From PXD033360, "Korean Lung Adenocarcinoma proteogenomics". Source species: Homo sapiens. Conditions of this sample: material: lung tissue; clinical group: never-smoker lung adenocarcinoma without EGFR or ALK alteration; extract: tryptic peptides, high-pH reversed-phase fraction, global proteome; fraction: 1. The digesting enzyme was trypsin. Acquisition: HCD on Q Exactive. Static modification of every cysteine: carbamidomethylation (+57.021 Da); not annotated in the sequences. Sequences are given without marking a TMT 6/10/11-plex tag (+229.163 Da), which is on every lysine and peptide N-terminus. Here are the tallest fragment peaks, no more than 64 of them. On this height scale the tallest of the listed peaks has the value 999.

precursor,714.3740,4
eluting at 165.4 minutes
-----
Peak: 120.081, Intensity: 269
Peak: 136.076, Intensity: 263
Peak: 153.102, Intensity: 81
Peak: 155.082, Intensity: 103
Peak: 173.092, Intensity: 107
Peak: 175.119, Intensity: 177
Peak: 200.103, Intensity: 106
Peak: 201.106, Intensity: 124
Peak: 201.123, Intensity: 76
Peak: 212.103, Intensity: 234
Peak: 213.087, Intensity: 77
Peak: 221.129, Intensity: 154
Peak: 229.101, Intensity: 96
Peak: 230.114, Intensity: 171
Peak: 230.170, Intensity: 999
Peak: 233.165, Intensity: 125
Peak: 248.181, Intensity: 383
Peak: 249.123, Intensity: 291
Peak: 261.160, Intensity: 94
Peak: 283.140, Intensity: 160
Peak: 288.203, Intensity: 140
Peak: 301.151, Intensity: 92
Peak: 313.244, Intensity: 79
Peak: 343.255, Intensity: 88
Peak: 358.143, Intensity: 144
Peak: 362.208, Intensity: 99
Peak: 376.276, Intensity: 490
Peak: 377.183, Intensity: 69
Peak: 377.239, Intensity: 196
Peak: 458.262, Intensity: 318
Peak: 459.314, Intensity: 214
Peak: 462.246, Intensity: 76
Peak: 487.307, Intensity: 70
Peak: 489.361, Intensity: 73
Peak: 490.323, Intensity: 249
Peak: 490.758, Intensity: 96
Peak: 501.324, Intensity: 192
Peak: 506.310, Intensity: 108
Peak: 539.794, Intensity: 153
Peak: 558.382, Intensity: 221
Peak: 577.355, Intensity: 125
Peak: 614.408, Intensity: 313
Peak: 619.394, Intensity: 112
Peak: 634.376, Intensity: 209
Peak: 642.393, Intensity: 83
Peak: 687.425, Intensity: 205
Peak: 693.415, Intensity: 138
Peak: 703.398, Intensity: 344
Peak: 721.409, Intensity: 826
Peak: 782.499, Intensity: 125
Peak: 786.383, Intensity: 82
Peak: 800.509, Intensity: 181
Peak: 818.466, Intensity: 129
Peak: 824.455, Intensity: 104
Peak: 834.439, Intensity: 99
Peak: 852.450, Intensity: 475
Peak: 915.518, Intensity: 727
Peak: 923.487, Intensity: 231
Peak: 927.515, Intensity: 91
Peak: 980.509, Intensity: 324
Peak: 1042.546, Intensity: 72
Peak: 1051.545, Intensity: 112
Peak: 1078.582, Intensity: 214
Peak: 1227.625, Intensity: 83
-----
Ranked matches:
1. FISGSMAGATAQTFIYPM(ox)EVMK - 55%
2. FISGSMAGATAQTFIYPMEVM(ox)K - 35%
The doubt is over which residue is modified.
Organism: Homo sapiens
Measured neutral mass: 2853.467 Da
Identified fragments for the leading candidate: 376.276: y1 | 377.239: b1 | 490.323: b2 | 577.355: b3 | 634.376: b4 | 721.409: b5 | 852.450: b6 | 923.487: b7 | 980.509: b8 | 1051.545: b9 | 818.466: y5-CH4SO | 915.518: y6-CH4SO | 1078.582: y7-CH4SO | 703.398: b5-H2O | 834.439: b6-H2O | 693.415: a5 | 824.455: a6 | 200.103: AGA internal | 212.103: GAT-H2O internal | 230.114: GAT internal | 283.140: TAQ-H2O internal | 301.151: TAQ internal | 362.208: TFI internal | 377.183: QTF internal | 120.081: imm(F) | 136.076: imm(Y) | 230.170: cleaved tag